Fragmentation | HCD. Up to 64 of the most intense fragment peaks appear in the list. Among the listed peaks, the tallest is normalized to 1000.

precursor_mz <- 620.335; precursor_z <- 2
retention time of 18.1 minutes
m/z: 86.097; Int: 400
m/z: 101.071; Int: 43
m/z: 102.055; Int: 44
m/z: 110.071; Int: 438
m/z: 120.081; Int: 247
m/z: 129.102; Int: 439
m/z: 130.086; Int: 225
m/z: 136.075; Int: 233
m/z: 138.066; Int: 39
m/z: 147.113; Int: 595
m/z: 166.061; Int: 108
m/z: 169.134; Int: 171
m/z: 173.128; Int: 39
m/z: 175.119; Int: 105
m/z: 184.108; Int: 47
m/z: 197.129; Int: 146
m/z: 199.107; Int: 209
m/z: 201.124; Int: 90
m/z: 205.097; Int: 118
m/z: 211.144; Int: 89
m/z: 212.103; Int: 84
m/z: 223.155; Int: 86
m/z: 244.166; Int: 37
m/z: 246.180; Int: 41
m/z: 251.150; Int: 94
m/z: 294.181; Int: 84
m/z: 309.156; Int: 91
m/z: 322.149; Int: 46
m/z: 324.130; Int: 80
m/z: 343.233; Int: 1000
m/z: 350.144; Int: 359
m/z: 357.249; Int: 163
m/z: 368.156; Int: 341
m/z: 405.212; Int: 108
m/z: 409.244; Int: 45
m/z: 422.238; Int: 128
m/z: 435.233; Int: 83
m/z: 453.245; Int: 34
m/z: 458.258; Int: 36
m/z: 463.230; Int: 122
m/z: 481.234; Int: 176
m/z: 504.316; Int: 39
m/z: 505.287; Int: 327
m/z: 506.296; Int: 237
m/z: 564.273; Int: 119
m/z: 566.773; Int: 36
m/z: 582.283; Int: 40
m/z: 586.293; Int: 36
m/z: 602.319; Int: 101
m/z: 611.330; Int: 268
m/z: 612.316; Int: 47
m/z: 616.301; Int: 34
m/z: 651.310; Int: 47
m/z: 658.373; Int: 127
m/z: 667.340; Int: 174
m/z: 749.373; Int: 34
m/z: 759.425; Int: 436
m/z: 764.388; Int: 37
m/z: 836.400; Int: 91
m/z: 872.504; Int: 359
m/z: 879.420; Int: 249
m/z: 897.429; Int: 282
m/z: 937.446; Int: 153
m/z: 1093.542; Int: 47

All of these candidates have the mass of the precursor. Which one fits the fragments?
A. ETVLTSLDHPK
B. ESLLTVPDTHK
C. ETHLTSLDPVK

(C)

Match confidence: secure
Interpreted peaks: {"immonium L/I": 86.097, "a1": 102.055, "immonium H": 110.071, "y1-H2O": 129.102, "y1-NH3": 130.086, "y1": 147.113, "internal PV-CO": 169.134, "internal SL-CO": 173.128, "internal PV": 197.129, "internal SL": 201.124, "internal HL-CO": 223.155, "y2": 246.180, "internal HL": 251.150, "y3": 343.233, "b3-H2O": 350.144, "b3": 368.156, "a4": 453.245, "y4": 458.258, "b4-H2O": 463.230, "b4": 481.234, "y9^2+": 505.287, "b5-H2O": 564.273, "b5": 582.283, "precursor-H2O^2+": 611.330, "b6-H2O": 651.310, "y6": 658.373, "y7": 759.425, "b7-H2O": 764.388, "y8": 872.504, "b8-H2O": 879.420, "b8": 897.429, "b10": 1093.542}